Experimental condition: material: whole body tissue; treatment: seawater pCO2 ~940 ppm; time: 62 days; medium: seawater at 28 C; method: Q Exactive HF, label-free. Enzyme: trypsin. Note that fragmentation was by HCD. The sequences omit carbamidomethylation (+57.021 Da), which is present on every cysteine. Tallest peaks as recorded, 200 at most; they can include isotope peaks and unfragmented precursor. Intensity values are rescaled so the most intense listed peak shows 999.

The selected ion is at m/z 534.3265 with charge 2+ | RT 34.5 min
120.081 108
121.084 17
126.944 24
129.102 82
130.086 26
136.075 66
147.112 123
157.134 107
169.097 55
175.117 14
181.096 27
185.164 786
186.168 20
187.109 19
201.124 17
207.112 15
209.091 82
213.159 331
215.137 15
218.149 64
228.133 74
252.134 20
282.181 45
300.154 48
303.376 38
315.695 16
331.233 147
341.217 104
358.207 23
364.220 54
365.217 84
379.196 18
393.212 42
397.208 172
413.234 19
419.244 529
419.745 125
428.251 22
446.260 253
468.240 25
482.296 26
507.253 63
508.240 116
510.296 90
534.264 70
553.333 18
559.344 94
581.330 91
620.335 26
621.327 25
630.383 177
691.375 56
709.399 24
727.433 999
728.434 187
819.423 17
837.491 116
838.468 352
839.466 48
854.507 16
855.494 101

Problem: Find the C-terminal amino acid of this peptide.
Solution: The residue is lysine (K).

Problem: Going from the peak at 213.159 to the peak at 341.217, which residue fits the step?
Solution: The distance between the peaks is 128.058, which fits the residue mass of glutamine (Q), 128.059.

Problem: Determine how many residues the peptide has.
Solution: It contains 10 residues.

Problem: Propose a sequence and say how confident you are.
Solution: {"LVQPAIDLAK": "high, 99%"}

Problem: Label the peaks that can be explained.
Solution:
  129.102 y1-H2O
  130.086 y1-NH3
  147.112 y1
  169.097 int. PA
  185.164 a2
  186.168 a2 M+1
  201.124 y2-NH3
  213.159 b2
  218.149 y2
  228.133 int. VQ
  282.181 int. PAI
  300.154 int. AID
  315.695 y6++
  331.233 y3
  341.217 b3
  364.220 y7++
  397.208 int. PAID
  419.244 y8-H2O++
  419.745 y8-H2O++ M+1
  428.251 y8++
  446.260 y4
  559.344 y5
  581.330 int. PAIDLA
  630.383 y6
  727.433 y7
  728.434 y7 M+1
  838.468 y8-NH3
  839.466 y8-NH3 M+1
  855.494 y8

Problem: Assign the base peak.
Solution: That's y7 at m/z 727.433, in other words the last 7 residues (PAIDLAK), charge 1+.

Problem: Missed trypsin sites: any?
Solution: None present.

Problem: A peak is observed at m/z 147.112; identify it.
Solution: m/z: 147.112 | Ion: y1 | Description: the last residue (K), charge 1+

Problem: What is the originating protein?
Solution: Gamma-glutamyltranspeptidase 1 (GGT1, A0A2B4S3C6), residues 171 to 180.